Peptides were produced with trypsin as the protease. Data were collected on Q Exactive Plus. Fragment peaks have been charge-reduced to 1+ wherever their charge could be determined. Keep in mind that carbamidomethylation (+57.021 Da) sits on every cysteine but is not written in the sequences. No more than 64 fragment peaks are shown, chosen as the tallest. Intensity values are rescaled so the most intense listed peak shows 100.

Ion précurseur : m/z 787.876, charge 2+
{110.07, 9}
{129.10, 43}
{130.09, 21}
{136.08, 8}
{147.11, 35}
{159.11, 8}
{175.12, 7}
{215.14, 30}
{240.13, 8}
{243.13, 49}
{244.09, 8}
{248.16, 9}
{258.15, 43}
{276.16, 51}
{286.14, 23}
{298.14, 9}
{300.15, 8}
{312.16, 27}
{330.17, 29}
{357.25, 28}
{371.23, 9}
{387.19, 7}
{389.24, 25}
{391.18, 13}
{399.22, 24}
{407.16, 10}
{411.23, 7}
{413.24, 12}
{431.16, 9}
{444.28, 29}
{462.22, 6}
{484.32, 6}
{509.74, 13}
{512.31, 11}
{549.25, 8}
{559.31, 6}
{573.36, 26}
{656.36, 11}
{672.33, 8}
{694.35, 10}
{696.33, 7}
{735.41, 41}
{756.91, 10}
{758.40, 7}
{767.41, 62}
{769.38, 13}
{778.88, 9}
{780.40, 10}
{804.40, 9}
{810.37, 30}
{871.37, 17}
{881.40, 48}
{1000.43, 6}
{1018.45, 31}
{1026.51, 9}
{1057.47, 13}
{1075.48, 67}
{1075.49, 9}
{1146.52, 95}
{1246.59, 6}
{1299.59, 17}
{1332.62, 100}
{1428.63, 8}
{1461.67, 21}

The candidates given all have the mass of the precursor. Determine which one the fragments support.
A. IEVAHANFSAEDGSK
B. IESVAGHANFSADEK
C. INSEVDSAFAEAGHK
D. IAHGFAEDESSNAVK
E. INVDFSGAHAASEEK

Chosen: B (IESVAGHANFSADEK).

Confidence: 99%
Matched peaks: 147.11 -> y1; 276.16 -> y2; 391.18 -> y3; 462.22 -> y4; 549.25 -> y5; 696.33 -> y6; 810.37 -> y7; 881.40 -> y8; 1018.45 -> y9; 509.74 -> y9++; 1075.48 -> y10; 1146.52 -> y11; 1332.62 -> y13; 1461.67 -> y14; 243.13 -> b2; 330.17 -> b3; 694.35 -> b7; 1026.51 -> b10; 1299.59 -> b13; 1428.63 -> b14; 129.10 -> y1-H2O; 130.09 -> y1-NH3; 258.15 -> y2-H2O; 1057.47 -> y10-H2O; 312.16 -> b3-H2O; 411.23 -> b4-H2O; 215.14 -> a2; 778.88 -> prec-H2O++; 387.19 -> internal ESVA; 110.07 -> imm H